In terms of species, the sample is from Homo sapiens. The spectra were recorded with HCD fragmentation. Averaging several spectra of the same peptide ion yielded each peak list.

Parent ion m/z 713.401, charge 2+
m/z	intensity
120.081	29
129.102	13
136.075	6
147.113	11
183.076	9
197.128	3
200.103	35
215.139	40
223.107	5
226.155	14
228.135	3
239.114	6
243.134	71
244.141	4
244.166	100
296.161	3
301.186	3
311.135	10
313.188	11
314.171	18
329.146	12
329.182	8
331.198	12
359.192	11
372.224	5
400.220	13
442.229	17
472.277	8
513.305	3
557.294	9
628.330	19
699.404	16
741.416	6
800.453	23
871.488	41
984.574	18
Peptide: LEAQIATGGIIDPK
Conf.: confident
PTMs: none; Chemical formula: C63H108N16O21; Matched intensity: 79%; Backbone bonds with an ion: 10 of 13; Taxon: Homo sapiens; Order not shown by the fragments: L1-E2, G8-I10
Peak assignments:
120.081	29	n/a
129.102	13	y1-H2O
136.075	6	n/a
147.113	11	y1
183.076	9	n/a
197.128	3	n/a
200.103	35	int AQ
215.139	40	a2
223.107	5	n/a
226.155	14	y2-H2O
228.135	3	int GGI
239.114	6	n/a
243.134	71	b2
244.141	4	b2 iso1
244.166	100	y2
296.161	3	b3-H2O
301.186	3	n/a
311.135	10	int EAQ-H2O
313.188	11	int AQI
314.171	18	b3
329.146	12	int EAQ
329.182	8	int TGGI
331.198	12	n/a
359.192	11	y3
372.224	5	n/a
400.220	13	n/a
442.229	17	b4
472.277	8	y4
513.305	3	n/a
557.294	9	n/a
628.330	19	n/a
699.404	16	y7
741.416	6	n/a
800.453	23	y8
871.488	41	y9
984.574	18	y10